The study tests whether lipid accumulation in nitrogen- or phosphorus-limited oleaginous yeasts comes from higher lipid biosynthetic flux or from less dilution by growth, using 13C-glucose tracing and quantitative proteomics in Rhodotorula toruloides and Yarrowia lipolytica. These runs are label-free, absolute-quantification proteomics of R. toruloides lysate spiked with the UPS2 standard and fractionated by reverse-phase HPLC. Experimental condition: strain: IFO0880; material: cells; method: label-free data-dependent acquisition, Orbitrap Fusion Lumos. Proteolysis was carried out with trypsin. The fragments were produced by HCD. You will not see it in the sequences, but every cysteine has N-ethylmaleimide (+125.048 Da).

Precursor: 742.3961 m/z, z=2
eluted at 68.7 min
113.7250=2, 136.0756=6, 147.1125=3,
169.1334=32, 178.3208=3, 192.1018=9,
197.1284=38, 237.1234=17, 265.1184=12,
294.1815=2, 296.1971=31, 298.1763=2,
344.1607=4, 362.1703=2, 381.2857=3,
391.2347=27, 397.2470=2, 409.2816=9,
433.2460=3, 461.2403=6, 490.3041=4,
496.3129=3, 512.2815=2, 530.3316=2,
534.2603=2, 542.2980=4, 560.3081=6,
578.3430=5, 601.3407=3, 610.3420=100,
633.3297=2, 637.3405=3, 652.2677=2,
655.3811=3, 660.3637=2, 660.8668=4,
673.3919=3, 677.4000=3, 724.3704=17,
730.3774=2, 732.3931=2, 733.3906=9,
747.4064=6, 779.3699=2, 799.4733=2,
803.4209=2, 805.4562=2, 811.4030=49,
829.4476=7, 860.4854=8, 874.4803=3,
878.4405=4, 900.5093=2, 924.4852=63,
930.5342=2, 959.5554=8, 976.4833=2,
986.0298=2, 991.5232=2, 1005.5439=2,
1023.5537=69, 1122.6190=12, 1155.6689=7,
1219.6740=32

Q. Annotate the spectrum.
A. y(11)++ (610.3420) | y(9) (1023.5537) | y(8) (924.4852) | y(7) (811.4030) | int. PV (197.1284) | int. PV-CO (169.1334) | y(11) (1219.6740) | int. PVV (296.1971) | y(3) (391.2347) | y(6) (724.3704) | a(2) (237.1234) | b(2) (265.1184) | y(10) (1122.6190) | int. PVVL (409.2816) | precursor-H2O++ (733.3906) | y(9)-CH4SO (959.5554) | y(8)-CH4SO (860.4854) | b(8)-H2O (829.4476) | b(4) (461.2403) | immonium Y (136.0756) | y(7)-CH4SO (747.4064) | b(5) (560.3081) | y(11)-CH4SO++ (578.3430) | b(3)-H2O (344.1607) | b(5)-H2O (542.2980) | y(4) (490.3041) | y(12)++ (660.8668) | a(4) (433.2460) | y(5) (637.3405) | y(11)-H2O++ (601.3407) | int. PVVLS (496.3129) | y(1) (147.1125) | b(6) (673.3919) | b(6)-H2O (655.3811) | y(9)-H2O (1005.5439) | y(2) (294.1815) | int. TPV (298.1763) | b(9)-H2O (976.4833) | y(9)++ (512.2815) | b(3) (362.1703) | int. TPVV (397.2470)

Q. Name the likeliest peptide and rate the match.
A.
* YTPVVLSSM(ox)VPFK, near certain, 99%

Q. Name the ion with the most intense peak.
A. For m/z 610.3420, the assignment is y(11)++: the last 11 residues (PVVLSSMVPFK), charge 2+.